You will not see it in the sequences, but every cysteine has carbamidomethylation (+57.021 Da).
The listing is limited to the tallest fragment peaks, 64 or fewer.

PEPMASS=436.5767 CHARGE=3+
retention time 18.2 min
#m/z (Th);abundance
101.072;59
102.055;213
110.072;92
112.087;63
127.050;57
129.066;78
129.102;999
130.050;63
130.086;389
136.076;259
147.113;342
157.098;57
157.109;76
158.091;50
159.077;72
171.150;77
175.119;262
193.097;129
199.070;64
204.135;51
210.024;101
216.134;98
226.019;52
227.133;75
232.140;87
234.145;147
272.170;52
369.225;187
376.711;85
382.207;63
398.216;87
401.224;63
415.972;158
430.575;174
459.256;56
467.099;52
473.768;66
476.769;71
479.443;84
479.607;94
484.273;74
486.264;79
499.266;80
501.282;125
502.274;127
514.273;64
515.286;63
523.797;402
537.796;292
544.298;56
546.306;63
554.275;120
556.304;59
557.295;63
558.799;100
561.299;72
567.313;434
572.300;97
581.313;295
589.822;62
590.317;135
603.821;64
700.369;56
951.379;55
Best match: RSPGTPRPPGASK
Assignment confidence: very high, 99%
Next best: none
PTMs: none
Precursor mass error: -1.8 ppm
Explained intensity: 52%
Protein: Coiled-coil domain-containing protein 9 (CCDC9, Q9Y3X0)
Precursor neutral mass: 1306.708 Da
Order not fixed by the main ion series: R1-P3, P6-R7
Assigned peaks: 147.113 y1; 234.145 y2; 459.256 y5; 556.304 y6; 484.273 y10 2+; 398.216 b4; 499.266 b5; 376.711 b7 2+; 473.768 b9 2+; 502.274 b10 2+; 537.796 b11 2+; 581.313 b12 2+; 129.102 y1-H2O; 130.086 y1-NH3; 216.134 y2-H2O; 523.797 y11-H2O 2+; 567.313 y12-H2O 2+; 572.300 b12-H2O 2+; 430.575 p-H2O 3+; 112.087 imm(R-NH3)

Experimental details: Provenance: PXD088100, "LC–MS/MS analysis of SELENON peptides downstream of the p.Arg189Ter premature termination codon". Species: Homo sapiens. Digested with trypsin. Spectra were recorded on Q Exactive using HCD fragmentation.